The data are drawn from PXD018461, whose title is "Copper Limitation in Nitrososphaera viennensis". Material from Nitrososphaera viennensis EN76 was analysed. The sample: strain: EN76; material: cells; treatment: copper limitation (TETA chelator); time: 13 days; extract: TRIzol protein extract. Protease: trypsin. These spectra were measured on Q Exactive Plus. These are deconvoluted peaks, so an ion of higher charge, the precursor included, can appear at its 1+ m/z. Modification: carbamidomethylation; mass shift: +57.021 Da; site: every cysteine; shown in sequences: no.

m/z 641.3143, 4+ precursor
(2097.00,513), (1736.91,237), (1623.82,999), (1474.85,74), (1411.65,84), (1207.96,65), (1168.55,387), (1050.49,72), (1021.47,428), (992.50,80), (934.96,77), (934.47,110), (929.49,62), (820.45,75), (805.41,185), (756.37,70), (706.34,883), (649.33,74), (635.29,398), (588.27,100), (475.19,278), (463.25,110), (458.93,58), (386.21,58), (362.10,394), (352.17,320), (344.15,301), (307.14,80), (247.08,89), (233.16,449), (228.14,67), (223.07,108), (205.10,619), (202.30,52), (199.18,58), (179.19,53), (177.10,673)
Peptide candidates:
- FGFIDDMIIVDKFSEVAGDRCK - 0.99
Formula: C114H176N28O35S2
Theoretical neutral mass: 2561.2294 Da
Precursor mass error: -0.5 ppm
Ion assignments: a2 177.10, b2 205.10, int(VAG) 228.14, int(DM) 247.08, y2 307.14, int(IDD) 344.15, b3 352.17, int(DDM) 362.10, y3 463.25, int(IDDM) 475.19, y5 635.29, y6 706.34, y7 805.41, y16^2+ 934.47, y9 1021.47, b19^2+ 1050.49, y10 1168.55, y12 1411.65, y14 1623.82, y15 1736.91